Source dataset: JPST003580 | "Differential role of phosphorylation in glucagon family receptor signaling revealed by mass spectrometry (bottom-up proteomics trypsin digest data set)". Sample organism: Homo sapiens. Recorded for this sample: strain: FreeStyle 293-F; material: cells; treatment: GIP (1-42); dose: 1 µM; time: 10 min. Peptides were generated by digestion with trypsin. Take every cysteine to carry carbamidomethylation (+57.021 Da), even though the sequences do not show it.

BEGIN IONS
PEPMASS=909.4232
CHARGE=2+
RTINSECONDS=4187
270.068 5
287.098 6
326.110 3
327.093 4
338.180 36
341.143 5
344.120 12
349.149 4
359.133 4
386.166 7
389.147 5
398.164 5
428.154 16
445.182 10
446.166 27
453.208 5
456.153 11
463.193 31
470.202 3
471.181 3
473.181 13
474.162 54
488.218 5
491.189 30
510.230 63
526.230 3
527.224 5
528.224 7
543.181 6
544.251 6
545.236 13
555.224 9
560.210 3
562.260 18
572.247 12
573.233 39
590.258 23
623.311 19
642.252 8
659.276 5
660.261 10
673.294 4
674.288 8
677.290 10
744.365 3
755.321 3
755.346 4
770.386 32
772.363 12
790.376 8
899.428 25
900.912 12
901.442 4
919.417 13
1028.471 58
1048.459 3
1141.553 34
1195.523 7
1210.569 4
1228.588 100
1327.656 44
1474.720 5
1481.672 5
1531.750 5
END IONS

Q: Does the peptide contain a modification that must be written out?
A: No.

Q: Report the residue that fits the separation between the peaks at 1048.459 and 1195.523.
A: Gap of 147.064 observed, consistent with residue mass 147.068 for phenylalanine (F).

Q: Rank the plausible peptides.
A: NGDGFVSLEEFLGDYR (confidence 99%)

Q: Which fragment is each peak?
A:
m/z 1228.59: y10
m/z 510.23: y4
m/z 1028.47: y8
m/z 474.16: b5-NH3
m/z 1327.66: y11
m/z 573.23: b6-NH3
m/z 338.18: y2
m/z 1141.55: y9
m/z 770.39: y6
m/z 463.19: a5
m/z 491.19: b5
m/z 899.43: y7
m/z 590.26: b6
m/z 623.31: y5
m/z 562.26: a6
m/z 919.42: b9
m/z 473.18: b5-H2O
m/z 900.91: precursor-NH3^2+
m/z 572.25: b6-H2O
m/z 772.36: b8-H2O
m/z 344.12: b4
m/z 660.26: b7-NH3
m/z 677.29: b7
m/z 790.38: b8
m/z 1195.52: b11
m/z 287.10: b3
m/z 659.28: b7-H2O
m/z 453.21: y3
m/z 1531.75: y13
m/z 270.07: b3-NH3
m/z 1474.72: y12
m/z 1210.57: y10-H2O
m/z 327.09: b4-NH3
m/z 1048.46: b10
m/z 326.11: b4-H2O

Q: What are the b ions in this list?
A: b3, b4, b5, b6, b7, b8, b9, b10 and b11.

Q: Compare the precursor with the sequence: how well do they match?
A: theoretical_mz=909.4207; error=+2.8 ppm.

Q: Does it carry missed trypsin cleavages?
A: Zero missed sites.

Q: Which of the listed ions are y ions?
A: y2, y3, y4, y5, y6, y7, y8, y9, y10, y11, y12 and y13.